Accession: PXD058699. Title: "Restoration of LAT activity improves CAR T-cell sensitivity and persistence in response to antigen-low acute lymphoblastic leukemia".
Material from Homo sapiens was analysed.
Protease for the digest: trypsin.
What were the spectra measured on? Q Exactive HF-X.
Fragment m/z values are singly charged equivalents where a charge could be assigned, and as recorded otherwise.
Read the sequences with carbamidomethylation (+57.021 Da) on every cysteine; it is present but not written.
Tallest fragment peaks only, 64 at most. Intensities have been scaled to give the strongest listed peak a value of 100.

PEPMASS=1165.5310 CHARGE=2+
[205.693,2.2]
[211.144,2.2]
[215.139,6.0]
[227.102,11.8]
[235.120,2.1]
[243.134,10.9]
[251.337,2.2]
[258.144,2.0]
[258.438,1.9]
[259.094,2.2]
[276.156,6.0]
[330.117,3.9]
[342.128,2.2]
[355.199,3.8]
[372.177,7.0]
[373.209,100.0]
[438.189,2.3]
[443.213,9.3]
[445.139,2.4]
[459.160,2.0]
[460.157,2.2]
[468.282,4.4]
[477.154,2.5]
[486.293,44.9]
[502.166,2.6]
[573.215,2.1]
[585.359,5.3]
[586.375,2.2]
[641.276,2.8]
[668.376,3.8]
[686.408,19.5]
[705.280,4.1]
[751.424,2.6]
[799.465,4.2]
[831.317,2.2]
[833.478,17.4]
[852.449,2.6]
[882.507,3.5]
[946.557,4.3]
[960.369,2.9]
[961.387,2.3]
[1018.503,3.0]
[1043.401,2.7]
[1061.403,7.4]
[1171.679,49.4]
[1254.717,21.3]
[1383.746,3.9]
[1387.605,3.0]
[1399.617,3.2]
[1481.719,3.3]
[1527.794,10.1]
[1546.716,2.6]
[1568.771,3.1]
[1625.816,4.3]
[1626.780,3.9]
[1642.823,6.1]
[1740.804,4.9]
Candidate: IEEAM(ox)DGSET(ph)PQLFTVLPEK
Estimated probability: 95%
Other contenders: none found
Modifications: oxidation on M5 and phosphorylation on T10
Calculated mass: 2329.0437 Da
Error: +1.6 ppm
From protein: Splicing factor 3B subunit 2 (SF3B2, Q13435)
Location: 771-790
Neutral mass: 2329.047 Da
Order taken from the database: I1-E2, E9-T10, P11-Q12, E19-K20
Interpreted peaks:
- y2, 276.156
- y3, 373.209
- y4, 486.293
- y5, 585.359
- y6, 686.408
- y7, 833.478
- y8, 946.557
- y10, 1171.679
- y12, 1481.719
- y13, 1568.771
- y15, 1740.804
- b2, 243.134
- b3, 372.177
- b4, 443.213
- b6, 705.280
- y2-H2O, 258.144
- y3-H2O, 355.199
- y4-H2O, 468.282
- y11-H3PO4, 1254.717
- y12-H3PO4, 1383.746
- y14-H3PO4, 1527.794
- y15-H3PO4, 1642.823
- b6-CH4SO, 641.276
- b8-H2O, 831.317
- b9-H2O, 960.369
- b10-H3PO4, 1061.403
- b13-H3PO4, 1399.617
- a2, 215.139
- int(LP), 211.144
- int(PE), 227.102
- int(EE), 259.094